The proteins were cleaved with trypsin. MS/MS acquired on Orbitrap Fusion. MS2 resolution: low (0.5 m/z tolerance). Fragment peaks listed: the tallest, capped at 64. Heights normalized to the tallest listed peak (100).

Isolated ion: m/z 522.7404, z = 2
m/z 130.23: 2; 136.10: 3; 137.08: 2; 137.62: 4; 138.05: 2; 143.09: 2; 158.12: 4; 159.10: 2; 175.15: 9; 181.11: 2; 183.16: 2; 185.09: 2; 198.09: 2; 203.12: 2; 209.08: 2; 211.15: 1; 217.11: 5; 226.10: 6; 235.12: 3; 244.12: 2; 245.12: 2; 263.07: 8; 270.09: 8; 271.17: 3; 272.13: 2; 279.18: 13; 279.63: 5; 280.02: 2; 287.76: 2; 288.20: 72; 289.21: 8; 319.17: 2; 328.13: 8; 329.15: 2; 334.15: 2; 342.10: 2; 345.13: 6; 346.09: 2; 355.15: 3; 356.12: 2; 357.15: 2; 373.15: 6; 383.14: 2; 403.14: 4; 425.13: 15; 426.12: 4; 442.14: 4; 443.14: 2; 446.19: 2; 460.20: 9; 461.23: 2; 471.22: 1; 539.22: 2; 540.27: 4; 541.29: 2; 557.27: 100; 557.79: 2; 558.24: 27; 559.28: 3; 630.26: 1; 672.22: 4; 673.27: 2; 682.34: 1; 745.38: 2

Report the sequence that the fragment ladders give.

Precursor m/z = 522.7404, charge = 2+, neutral mass = 1043.466 Da.

y series, reading in from the C-terminus, initial value water plus a proton (19.018):
y1 175.15: +156.13 = R
y2 288.20: +113.05 = L/I
y3 403.14: +114.94 = D
y4 460.20: +57.06 = G
y5 557.27: +97.07 = P
y6 672.22: +114.95 = D
Subtracting the last y ion from MH+: 372.25 = possibly W + W

b ladder, starting at 1.007 for a proton, read from the N-terminus:
b2 226.10: +225.09 = a gap (could be K/Q + P, in either order)
b3 373.15: +147.05 = F

Putting the steps together: <gap 225.09>FDPGDLR. This is not a full sequence. Any L could be I.

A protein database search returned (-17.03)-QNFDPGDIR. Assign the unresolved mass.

225.09 Da is (-17.03)-QN, whose residues add up to 225.075.
The peptide's calculated mass is 1043.467 Da.

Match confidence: 99%
Fragment annotation:
175.15,y1 +R
288.20,y2 +I
403.14,y3 +D
460.20,y4 +G
557.27,y5 +P
279.18,y5(2+)
672.22,y6 +D
226.10,b2 +(-17.03)-QN
373.15,b3 +F
158.12,y1-NH3
442.14,y4-H2O
540.27,y5-NH3
355.15,b3-H2O
345.13,a3
270.09,y2-H2O or y5-H2O(2+)
328.13,y6-H2O(2+) or y6-NH3(2+)
461.23,y4 M+1
541.29,y5-NH3 M+1
673.27,y6 M+1